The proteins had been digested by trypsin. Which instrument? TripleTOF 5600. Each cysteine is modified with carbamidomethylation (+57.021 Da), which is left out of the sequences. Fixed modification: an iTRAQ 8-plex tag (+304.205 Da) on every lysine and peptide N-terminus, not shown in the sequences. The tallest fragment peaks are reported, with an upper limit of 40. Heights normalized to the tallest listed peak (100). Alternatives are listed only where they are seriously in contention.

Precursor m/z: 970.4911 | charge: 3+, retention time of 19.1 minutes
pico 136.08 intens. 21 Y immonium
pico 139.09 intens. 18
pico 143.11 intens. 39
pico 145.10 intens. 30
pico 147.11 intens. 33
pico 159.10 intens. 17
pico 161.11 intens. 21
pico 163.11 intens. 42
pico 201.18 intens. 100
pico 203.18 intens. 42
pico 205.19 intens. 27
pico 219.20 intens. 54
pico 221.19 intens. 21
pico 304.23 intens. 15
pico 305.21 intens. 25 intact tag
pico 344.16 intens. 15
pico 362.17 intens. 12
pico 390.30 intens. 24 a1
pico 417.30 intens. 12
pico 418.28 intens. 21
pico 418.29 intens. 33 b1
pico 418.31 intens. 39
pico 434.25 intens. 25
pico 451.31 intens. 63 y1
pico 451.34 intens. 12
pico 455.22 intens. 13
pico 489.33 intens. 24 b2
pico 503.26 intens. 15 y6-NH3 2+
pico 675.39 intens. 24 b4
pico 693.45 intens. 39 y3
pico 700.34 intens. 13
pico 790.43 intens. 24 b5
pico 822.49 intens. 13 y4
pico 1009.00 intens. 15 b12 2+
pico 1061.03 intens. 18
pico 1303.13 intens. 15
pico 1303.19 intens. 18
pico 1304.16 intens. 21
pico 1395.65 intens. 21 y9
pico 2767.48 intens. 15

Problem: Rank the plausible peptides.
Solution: LAADDKYEDEEEAELEK
P(correct): 0.99
Could also be: nothing close

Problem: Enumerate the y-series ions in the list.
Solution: y1, y3, y4 and y9.

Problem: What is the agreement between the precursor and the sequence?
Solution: By calculation the m/z is 970.5059, which means an error of -15.2 ppm.